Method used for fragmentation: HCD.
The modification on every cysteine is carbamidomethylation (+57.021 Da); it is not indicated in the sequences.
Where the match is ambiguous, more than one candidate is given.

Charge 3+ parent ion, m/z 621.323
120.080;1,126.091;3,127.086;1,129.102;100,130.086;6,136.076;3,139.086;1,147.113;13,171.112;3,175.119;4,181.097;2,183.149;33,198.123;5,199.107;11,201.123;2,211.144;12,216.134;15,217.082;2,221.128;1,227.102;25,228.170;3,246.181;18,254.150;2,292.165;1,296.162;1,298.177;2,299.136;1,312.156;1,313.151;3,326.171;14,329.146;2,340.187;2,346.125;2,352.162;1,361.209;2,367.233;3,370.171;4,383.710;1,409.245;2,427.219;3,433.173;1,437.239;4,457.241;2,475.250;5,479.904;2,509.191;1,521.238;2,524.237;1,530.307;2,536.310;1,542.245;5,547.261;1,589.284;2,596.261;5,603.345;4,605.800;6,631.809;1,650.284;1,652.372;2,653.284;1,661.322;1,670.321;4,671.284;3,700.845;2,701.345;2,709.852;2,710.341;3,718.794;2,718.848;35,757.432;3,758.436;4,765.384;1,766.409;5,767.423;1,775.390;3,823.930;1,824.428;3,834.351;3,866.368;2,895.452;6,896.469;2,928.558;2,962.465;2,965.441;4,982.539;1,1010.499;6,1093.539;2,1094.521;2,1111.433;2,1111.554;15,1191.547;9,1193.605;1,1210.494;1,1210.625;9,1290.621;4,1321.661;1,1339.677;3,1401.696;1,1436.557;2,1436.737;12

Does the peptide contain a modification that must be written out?
Nope.

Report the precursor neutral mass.
Subtract 1.00728 from the m/z and multiply the result by 3: 1860.947 Da.

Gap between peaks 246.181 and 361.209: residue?
The gap amounts to 115.028; the matching residue is aspartate (D) at residue mass 115.027.

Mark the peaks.
129.102 (y1-H2O); 130.086 (y1-NH3); 136.076 (Y immonium); 147.113 (y1); 198.123 (b2-H2O); 199.107 (b2-NH3); 216.134 (b2); 228.170 (y2-H2O); 246.181 (y2); 296.162 (b3-NH3); 326.171 (int. PEV); 329.146 (int. NDV); 340.187 (int. LPE); 346.125 (int. TDE); 361.209 (y3); 383.710 (y6 2+); 409.245 (b4-NH3); 427.219 (int. PEVT); 437.239 (int. PLPE); 457.241 (y4-H2O); 475.250 (y4); 521.238 (int. YKND); 536.310 (int. PLPEV); 542.245 (int. PEVTD); 547.261 (y9-H2O 2+); 603.345 (y5); 605.800 (y10 2+); 652.372 (b6); 661.322 (y11-H2O 2+); 670.321 (y11 2+); 671.284 (int. PEVTDE); 710.341 (y12-NH3 2+); 718.848 (y12 2+); 766.409 (y6); 775.390 (y13 2+); 895.452 (y7)

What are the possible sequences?
SKPLPEVTDEYKNDVK (0.99)

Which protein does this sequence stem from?
Lupus La protein (SSB, P05455), residues 94 to 109.

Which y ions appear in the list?
y1, y2, y3, y4, y5, y6, y7, y10, y11, y12 and y13.

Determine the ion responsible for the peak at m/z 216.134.
m/z 216.134 is b2: the first 2 residues (SK), charge 1+.

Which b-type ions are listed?
b2 and b6.